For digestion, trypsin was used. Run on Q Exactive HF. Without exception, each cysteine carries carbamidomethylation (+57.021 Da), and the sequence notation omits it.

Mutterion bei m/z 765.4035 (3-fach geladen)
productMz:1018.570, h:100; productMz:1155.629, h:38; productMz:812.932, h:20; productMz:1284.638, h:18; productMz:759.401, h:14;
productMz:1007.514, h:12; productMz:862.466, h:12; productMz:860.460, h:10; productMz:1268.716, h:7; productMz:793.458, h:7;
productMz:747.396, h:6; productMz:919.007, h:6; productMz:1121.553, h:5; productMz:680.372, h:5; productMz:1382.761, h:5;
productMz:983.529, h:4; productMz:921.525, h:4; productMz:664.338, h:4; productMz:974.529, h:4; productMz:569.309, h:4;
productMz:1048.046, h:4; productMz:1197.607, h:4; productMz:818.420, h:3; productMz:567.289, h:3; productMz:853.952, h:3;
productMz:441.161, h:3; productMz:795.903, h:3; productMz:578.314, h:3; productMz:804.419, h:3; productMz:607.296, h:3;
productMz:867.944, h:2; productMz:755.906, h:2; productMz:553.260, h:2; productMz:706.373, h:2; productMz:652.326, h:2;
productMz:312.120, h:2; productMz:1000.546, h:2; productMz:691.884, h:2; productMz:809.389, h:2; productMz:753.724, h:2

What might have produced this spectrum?
QAEELVNQNIHPQIITAGYR, high, 99%

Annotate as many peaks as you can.
1018.570: y9+, 1155.629: y10+, 812.932: y14++, 759.401: p-H2O+++, 862.466: y15++, 1268.716: y11+, 793.458: y7+, 747.396: y13-NH3++, 919.007: y16++, 1121.553: b10-H2O+, 680.372: y6+, 1382.761: y12+, 983.529: y17++, 921.525: y8+, 974.529: y17-H2O++, 569.309: y10-H2O++, 1048.046: y18++, 567.289: y5+, 853.952: y15-NH3++, 441.161: b4-NH3+, 578.314: y10++, 804.419: y14-NH3++, 755.906: y13++, 553.260: b5-H2O+, 652.326: b6-H2O+, 312.120: b3-NH3+, 1000.546: y9-H2O+, 691.884: y12++

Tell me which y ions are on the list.
y5, y6, y7, y8, y9, y10, y11, y12, y13, y14, y15, y16, y17 and y18.

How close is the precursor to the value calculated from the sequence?
The error is +3.1 ppm relative to the theoretical m/z of 765.4011.